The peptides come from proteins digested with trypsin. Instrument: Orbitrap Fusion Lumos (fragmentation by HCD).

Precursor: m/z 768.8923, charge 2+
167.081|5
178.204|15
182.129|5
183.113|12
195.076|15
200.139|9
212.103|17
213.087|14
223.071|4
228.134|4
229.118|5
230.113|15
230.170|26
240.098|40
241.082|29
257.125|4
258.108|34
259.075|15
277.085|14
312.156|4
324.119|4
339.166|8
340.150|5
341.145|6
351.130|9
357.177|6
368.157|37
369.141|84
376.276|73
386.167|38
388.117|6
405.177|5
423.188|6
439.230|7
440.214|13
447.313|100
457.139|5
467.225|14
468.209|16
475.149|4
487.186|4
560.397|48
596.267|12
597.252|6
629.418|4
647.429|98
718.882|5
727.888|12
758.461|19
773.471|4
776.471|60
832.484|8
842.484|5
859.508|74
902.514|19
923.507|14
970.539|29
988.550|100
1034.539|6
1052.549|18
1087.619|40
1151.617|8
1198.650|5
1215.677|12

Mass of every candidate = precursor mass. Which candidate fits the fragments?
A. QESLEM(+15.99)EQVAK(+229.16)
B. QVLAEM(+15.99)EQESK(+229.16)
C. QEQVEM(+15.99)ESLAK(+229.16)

The peptide is QEQVEM(+15.99)ESLAK(+229.16) (C). Ion matches (b and y): 3 for A, 2 for B and 10 for C.

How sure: 99%
Assigned peaks:
- 200.139: internal-QV-CO
- 228.134: internal-QV
- 229.118: internal-VE
- 230.113: a2
- 230.170: intact tag
- 240.098: b2-H2O
- 241.082: b2-NH3
- 258.108: b2
- 259.075: internal-EM(+15.99)-H2O
- 277.085: internal-EM(+15.99)
- 339.166: internal-EQV-H2O
- 357.177: internal-EQV
- 368.157: b3-H2O
- 369.141: b3-NH3
- 376.276: y1
- 386.167: b3
- 447.313: y2
- 467.225: b4-H2O
- 468.209: b4-NH3
- 560.397: y3
- 596.267: b5-H2O
- 597.252: b5-NH3
- 629.418: y4-H2O
- 647.429: y4
- 758.461: y5-H2O
- 776.471: y5
- 859.508: y6-CH4SO
- 923.507: y6
- 988.550: y7-CH4SO
- 1034.539: y7-H2O
- 1052.549: y7
- 1087.619: y8-CH4SO
- 1151.617: y8
- 1215.677: y9-CH4SO